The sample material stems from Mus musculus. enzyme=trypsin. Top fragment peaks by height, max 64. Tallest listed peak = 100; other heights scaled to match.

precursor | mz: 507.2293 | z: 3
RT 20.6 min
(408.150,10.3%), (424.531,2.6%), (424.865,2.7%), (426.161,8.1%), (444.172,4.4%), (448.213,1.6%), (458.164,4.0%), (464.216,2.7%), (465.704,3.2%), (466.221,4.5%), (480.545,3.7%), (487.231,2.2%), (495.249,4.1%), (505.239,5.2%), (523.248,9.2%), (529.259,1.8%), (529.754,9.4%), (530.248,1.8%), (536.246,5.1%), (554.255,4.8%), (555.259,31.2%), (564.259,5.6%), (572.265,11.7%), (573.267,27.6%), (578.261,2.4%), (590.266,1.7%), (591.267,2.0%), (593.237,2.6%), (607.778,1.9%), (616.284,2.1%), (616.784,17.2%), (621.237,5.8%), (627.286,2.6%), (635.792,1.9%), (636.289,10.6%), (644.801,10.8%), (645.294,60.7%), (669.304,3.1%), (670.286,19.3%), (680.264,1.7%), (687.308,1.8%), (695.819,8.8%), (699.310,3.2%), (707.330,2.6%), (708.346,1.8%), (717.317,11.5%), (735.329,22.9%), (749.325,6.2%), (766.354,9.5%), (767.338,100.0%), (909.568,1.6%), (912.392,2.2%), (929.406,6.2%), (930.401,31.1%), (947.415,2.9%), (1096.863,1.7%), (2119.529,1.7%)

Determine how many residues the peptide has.
Number of residues: 13.

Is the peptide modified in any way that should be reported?
Yes, the peptide carries deamidation on N9 and propionamide on C10.

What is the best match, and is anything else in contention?
ETGSSKYPN(deam)C(pam)AYK
Confidence in the match: 0.99

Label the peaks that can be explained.
555.259 y4, 670.286 y5, 767.338 y6, 930.401 y7, 465.704 y7^2, 529.754 y8^2, 573.267 y9^2, 616.784 y10^2, 645.294 y11^2, 695.819 y12^2, 464.216 y12^3, 564.259 y9-H2O^2, 607.778 y10-H2O^2, 636.289 y11-H2O^2, 687.308 y12-NH3^2, 444.172 b5-H2O, 572.265 b6-H2O, 735.329 b7-H2O, 947.415 b9-H2O, 621.237 PN(deam)C(pam)AY internal